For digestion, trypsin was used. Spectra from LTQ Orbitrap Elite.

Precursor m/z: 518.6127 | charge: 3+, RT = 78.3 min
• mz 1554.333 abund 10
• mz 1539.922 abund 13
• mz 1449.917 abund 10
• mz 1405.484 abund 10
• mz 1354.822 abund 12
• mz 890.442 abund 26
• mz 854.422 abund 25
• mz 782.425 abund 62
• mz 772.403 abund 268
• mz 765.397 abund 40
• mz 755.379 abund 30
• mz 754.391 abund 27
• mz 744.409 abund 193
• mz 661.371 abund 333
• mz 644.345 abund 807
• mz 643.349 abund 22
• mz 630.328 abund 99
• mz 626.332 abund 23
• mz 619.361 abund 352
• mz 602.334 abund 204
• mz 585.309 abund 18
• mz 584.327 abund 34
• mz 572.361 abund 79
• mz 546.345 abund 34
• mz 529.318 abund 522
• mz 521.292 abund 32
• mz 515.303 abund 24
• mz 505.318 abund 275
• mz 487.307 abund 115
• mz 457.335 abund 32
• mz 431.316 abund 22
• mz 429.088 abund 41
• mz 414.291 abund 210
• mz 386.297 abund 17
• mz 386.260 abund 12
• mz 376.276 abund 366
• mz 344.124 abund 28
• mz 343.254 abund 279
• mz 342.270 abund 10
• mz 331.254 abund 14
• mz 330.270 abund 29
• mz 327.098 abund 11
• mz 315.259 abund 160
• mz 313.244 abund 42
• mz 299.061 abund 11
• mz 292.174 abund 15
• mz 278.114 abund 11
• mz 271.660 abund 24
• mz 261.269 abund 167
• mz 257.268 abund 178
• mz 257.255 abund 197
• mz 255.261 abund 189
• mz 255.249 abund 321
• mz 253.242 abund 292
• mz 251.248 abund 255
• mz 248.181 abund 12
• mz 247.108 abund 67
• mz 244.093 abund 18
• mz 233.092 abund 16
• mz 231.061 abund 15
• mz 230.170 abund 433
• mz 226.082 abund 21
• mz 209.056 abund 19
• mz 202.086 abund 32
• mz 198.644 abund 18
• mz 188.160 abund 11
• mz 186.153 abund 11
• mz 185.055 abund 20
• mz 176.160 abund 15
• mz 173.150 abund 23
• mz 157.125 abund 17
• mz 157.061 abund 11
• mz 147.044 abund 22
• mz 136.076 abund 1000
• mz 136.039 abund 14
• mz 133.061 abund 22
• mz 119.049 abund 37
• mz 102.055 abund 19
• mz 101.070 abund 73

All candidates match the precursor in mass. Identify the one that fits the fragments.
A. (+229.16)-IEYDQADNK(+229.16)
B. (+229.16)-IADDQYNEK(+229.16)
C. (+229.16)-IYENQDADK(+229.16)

It's B: (+229.16)-IADDQYNEK(+229.16).

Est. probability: 99%
Peak labels:
101.070 → imm Q
102.055 → imm E
136.076 → imm Y
230.170 → tag ion
231.061 → DD internal
244.093 → DQ internal
278.114 → YN internal
315.259 → a1
343.254 → b1
376.276 → y1
386.297 → a2
414.291 → b2
487.307 → y2-H2O
505.318 → y2
529.318 → b3
602.334 → y3-NH3
619.361 → y3
626.332 → b4-H2O
644.345 → b4
744.409 → a5
754.391 → b5-H2O
755.379 → b5-NH3
765.397 → y4-NH3
772.403 → b5
782.425 → y4